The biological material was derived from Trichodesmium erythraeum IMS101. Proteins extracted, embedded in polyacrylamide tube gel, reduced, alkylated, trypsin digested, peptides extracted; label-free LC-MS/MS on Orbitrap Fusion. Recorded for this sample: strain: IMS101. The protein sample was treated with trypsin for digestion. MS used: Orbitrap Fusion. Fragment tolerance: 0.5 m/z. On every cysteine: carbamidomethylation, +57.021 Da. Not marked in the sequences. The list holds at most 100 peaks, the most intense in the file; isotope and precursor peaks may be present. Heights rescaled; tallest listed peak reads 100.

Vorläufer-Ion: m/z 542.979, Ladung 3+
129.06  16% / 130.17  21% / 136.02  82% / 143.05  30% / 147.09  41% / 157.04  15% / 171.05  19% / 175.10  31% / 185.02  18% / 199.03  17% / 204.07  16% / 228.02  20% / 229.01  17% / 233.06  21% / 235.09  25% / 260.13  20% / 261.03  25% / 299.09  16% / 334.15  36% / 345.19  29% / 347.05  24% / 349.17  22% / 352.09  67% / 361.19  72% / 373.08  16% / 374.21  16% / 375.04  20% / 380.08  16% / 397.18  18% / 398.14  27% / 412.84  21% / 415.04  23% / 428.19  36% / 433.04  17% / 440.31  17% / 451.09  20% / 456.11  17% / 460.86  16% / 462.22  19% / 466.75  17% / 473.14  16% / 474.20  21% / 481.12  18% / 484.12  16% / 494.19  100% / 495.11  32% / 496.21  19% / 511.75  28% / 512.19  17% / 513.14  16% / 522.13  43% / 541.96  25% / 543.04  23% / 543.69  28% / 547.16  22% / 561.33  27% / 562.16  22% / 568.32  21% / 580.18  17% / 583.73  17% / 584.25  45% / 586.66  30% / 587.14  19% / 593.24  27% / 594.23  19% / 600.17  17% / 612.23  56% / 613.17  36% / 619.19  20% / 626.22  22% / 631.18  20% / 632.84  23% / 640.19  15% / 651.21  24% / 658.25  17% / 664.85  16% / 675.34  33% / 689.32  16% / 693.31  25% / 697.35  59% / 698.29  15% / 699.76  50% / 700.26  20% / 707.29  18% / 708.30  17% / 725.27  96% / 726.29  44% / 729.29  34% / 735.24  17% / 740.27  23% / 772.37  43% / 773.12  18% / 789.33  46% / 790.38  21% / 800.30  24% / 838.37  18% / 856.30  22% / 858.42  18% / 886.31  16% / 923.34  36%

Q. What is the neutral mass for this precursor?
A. 1625.915 Da, which is the difference m/z − 1.00728 multiplied by 3.

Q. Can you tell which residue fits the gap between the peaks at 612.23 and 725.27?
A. Gap of 113.04 observed, consistent with residue mass 113.08 for leucine or isoleucine (L/I).

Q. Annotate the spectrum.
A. {"725.27": "b6", "136.02": "Y immonium", "361.19": "y3", "352.09": "b3", "612.23": "b5", "789.33": "y7", "726.29": "b6 iso1", "147.09": "y1", "334.15": "b3-H2O", "675.34": "y6", "561.33": "y5", "790.38": "y7 iso1", "474.20": "y4", "260.13": "y2", "838.37": "b7", "707.29": "b6-H2O or y12++", "129.06": "y1-H2O"}

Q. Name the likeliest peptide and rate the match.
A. ITHPYLLNNSITIK [0.99]